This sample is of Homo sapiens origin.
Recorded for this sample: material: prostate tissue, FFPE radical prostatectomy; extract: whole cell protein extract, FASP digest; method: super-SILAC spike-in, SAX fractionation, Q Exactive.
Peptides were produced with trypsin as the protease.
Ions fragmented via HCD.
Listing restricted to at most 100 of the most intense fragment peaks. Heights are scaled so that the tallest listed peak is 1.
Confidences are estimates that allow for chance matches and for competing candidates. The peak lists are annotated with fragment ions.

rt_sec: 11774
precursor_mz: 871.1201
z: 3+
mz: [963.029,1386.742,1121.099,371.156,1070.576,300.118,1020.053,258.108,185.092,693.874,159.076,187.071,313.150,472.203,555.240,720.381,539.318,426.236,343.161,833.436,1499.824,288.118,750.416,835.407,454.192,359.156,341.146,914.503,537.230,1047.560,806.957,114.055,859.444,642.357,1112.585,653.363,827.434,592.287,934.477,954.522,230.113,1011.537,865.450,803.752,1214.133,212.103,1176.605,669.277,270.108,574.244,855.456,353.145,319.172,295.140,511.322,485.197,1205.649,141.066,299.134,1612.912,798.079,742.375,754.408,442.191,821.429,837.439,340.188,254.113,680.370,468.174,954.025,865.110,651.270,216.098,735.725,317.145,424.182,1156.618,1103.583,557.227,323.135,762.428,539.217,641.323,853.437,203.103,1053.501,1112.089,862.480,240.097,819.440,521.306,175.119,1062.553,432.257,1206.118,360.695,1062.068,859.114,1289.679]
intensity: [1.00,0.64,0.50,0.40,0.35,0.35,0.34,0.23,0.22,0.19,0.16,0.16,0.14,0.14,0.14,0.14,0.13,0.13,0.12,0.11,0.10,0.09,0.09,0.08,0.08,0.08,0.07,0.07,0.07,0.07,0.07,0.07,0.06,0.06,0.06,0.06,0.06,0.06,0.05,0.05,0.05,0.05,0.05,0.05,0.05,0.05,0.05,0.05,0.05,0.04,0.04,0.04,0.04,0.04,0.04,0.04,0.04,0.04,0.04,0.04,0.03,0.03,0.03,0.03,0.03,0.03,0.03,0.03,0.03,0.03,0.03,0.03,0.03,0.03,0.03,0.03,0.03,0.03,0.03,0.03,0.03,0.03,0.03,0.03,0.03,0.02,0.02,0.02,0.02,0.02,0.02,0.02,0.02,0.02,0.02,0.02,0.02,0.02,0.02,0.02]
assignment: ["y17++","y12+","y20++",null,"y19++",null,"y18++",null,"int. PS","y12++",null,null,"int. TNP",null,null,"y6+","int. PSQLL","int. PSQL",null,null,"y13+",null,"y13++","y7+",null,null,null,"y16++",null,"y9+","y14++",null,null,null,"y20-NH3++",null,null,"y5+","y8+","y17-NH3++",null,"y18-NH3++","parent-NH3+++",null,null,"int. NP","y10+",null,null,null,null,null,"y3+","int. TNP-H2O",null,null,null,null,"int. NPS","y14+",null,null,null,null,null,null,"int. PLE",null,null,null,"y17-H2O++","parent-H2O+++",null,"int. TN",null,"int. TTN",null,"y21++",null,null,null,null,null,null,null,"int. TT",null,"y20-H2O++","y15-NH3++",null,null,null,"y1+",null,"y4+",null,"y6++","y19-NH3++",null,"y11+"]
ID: (+43.01)-AANATTNPSQLLPLELVDKC(+57.02)IGSR (0.99)
PTMs: carbamylation on the N-terminus and carbamidomethylation on C20
Monoisotopic mass: 2610.3436 Da
Precursor error: -1.9 ppm
Share of listed intensity explained: 58%
Bond coverage: 19 of 23
Taxon: Homo sapiens
Observed mass: 2610.338 Da
Residues whose order the peaks leave open: A1-N3, S9-Q10, G22-S23